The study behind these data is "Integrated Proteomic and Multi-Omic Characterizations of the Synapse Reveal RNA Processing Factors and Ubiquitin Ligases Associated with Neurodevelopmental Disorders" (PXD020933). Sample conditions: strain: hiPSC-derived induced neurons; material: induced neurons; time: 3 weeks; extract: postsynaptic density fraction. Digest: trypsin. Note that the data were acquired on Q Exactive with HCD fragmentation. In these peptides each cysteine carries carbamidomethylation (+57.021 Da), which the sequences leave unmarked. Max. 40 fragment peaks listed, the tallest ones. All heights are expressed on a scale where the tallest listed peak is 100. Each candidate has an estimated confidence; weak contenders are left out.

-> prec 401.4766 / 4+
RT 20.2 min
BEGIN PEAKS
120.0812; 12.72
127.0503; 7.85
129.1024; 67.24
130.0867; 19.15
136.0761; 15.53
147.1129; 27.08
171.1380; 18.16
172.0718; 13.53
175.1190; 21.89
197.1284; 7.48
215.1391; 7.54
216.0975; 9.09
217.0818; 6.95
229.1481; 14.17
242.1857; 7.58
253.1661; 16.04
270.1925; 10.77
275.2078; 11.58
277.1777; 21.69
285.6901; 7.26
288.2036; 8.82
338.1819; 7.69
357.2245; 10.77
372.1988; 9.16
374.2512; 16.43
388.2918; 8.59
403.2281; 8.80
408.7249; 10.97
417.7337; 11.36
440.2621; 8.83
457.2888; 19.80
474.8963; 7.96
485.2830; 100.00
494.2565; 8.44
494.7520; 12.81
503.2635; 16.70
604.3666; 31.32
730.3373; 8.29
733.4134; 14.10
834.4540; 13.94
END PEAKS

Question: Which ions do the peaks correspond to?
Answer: {"147.1129": "y1", "275.2078": "y2", "388.2918": "y3", "604.3666": "y5", "733.4134": "y6", "834.4540": "y7", "417.7337": "y7^2", "503.2635": "y9^2", "270.1925": "b2", "357.2245": "b3", "485.2830": "b4", "129.1024": "y1-H2O", "130.0867": "y1-NH3", "408.7249": "y7-H2O^2", "494.2565": "y9-H2O^2", "494.7520": "y9-NH3^2", "253.1661": "b2-NH3", "457.2888": "a4", "172.0718": "int. GN", "216.0975": "int. SQ", "217.0818": "int. ES", "242.1857": "int. LK", "372.1988": "int. RSQ"}

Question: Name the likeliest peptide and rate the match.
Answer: IRSQIGNTESELKK (prob. 99%)

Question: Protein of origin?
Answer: Ganglioside-induced differentiation-associated protein 1 (GDAP1, Q8TB36, Homo sapiens), residues 160 to 173 (shared; other genes: 1).